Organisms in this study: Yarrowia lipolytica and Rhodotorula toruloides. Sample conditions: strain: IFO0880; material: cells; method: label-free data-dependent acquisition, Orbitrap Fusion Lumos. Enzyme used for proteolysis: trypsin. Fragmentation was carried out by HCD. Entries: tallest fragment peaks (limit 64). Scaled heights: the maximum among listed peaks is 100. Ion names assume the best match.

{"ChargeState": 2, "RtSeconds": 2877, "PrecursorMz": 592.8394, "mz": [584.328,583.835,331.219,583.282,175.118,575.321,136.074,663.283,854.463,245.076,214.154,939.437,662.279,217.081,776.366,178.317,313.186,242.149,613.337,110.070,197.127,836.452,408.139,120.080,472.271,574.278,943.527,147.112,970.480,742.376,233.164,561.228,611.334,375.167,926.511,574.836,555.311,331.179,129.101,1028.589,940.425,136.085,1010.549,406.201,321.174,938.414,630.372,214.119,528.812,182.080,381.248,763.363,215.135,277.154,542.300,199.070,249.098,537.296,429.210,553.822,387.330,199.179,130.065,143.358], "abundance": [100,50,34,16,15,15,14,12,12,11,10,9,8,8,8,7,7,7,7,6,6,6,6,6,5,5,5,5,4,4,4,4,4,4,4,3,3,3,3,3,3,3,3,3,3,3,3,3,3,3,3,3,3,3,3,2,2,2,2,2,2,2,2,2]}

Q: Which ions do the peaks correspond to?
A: 584.328 -> precursor-NH3²⁺ | 583.835 -> precursor-H2O²⁺ | 331.219 -> y2 | 175.118 -> y1 | 854.463 -> b8 | 214.154 -> a2 | 313.186 -> b3 | 242.149 -> b2 | 613.337 -> y5-NH3 | 836.452 -> b8-H2O | 472.271 -> y8²⁺ | 943.527 -> y8 | 742.376 -> y6-NH3 | 926.511 -> y8-NH3 | 555.311 -> b5 | 1010.549 -> b9 | 630.372 -> y5 | 528.812 -> y9²⁺ | 542.300 -> y4-NH3 | 537.296 -> b5-H2O

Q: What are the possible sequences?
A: QLALEALDRR
Posterior probability: 95%

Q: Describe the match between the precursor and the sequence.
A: Theory gives m/z 592.8409; the error is then -2.6 ppm.

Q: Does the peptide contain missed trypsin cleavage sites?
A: missed=1; after R9.